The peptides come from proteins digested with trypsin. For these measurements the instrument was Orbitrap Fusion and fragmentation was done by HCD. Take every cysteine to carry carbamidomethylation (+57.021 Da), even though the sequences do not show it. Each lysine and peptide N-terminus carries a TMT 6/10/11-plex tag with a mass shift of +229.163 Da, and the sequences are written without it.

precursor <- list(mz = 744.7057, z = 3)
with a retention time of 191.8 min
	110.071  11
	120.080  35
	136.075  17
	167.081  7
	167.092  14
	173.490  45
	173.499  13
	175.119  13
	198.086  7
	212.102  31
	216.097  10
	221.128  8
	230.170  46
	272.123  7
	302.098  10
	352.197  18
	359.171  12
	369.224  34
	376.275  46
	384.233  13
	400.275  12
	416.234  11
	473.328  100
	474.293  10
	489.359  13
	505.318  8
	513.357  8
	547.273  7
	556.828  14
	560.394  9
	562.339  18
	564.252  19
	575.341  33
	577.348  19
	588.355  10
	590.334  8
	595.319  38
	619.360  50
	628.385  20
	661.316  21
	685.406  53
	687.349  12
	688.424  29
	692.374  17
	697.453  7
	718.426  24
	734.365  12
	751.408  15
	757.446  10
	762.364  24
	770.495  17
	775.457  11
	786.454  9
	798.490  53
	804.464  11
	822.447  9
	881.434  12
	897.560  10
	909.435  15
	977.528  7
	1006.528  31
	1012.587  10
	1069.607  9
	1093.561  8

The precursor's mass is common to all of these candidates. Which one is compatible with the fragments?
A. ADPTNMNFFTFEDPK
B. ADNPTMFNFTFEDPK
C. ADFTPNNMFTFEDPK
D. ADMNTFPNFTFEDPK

Option D, ADMNTFPNFTFEDPK. Matched b and y ions by option: 5 for A, 5 for B, 4 for C and 8 for D.

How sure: 99%
Labelled peaks:
m/z 376.275: y(1) +K
m/z 473.328: y(2) +P
m/z 588.355: y(3) +D
m/z 416.234: b(2) +AD
m/z 547.273: b(3) +M
m/z 661.316: b(4) +N
m/z 762.364: b(5) +T
m/z 909.435: b(6) +F
m/z 734.365: a(5)
m/z 881.434: a(6)
m/z 359.171: int FPN
m/z 120.080: immonium F
m/z 230.170: tag ion
Probably co-isolated: TSATLTWEPPLLDGGSK [z=3] - y(4) 577.348, b(4) 590.334, y(5) 692.374, b(6) 804.464